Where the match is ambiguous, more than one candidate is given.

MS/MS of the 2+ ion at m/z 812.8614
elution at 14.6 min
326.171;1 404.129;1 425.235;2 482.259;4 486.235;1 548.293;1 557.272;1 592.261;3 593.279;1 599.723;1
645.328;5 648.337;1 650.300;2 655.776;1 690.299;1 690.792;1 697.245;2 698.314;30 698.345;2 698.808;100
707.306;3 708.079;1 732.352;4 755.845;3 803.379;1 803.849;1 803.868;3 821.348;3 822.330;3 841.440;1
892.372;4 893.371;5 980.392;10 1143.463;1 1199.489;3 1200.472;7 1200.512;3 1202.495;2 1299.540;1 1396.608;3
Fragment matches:
592.261 y5
707.306 y6
822.330 y7
893.371 y8
980.392 y9
1143.463 y10
1200.472 y11
1299.540 y12
1396.608 y13
698.808 y13++
326.171 b3
425.235 b4
482.259 b5
645.328 b6
732.352 b7
803.379 b8
690.299 y13-NH3++
803.849 precursor-H2O++
First choice: DIPVGYSAN(deam)DDSNTR
Match probability: 0.95
Modified residues: deamidation on N9
Calculated monoisotopic mass: 1623.7013 Da
Error: +4.3 ppm
Matched intensity: 69%
Bond coverage: 9 of 14
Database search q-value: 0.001

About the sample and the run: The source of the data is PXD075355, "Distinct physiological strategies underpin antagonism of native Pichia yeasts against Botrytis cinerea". Species listed for the study: Pichia kudriavzevii and Pichia kluyveri. Conditions of this sample: material: cells from culture; treatment: mono-culture. Peptides were produced with trypsin as the protease. The mass spectrometer used for acquisition was timsTOF Pro.